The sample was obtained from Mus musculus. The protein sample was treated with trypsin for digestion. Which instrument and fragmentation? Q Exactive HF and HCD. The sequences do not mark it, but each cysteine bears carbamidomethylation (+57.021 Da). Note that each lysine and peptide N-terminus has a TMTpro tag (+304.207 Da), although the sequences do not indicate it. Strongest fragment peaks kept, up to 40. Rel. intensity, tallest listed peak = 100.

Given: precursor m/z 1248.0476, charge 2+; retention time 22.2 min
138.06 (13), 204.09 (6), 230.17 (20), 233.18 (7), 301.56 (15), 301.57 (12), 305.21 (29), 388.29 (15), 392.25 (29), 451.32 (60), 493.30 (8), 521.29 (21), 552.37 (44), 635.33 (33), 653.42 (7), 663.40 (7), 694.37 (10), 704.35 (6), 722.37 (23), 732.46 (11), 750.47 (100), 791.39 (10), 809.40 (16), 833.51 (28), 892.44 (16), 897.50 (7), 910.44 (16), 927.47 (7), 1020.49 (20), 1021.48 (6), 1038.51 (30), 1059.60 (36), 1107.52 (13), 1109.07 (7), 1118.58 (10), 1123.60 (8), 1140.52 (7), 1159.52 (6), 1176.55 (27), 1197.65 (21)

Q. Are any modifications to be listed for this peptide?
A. Yes. Present: phosphorylation on S8, phosphorylation on S9 and oxidation on M12.

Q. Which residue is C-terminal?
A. K = lysine.

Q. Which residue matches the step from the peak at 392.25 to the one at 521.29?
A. With a residue mass of 129.04, glutamate (E) matches the gap of 129.04.

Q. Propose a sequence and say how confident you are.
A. SENSSTQS(+79.97)S(+79.97)PEM(+15.99)PTTK (confidence 0.99)

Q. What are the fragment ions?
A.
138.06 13 ?
204.09 6 ?
230.17 20 ?
233.18 7 ?
301.56 15 ?
301.57 12 ?
305.21 29 cleaved tag
388.29 15 ?
392.25 29 b1
451.32 60 y1
493.30 8 a2
521.29 21 b2
552.37 44 y2
635.33 33 b3
653.42 7 y3
663.40 7 ?
694.37 10 a4
704.35 6 b4-H2O
722.37 23 b4
732.46 11 y4-H2O
750.47 100 y4
791.39 10 b5-H2O
809.40 16 b5
833.51 28 y5-CH4SO
892.44 16 b6-H2O
897.50 7 y5
910.44 16 b6
927.47 7 ?
1020.49 20 b7-H2O
1021.48 6 b7-NH3
1038.51 30 b7
1059.60 36 y7-CH4SO
1107.52 13 b8-H3PO4
1109.07 7 ?
1118.58 10 ?
1123.60 8 y7
1140.52 7 ?
1159.52 6 ?
1176.55 27 ?
1197.65 21 ?

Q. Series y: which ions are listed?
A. y1, y2, y3, y4, y5 and y7.

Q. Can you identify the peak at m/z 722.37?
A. m/z: 722.37 | Ion: b4 | Description: the first 4 residues (SENS), charge 1+

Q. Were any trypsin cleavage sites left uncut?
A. There are none.

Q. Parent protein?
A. Rap1 GTPase-activating protein 1 (Rap1gap, A2ALS5), residues 534 to 549.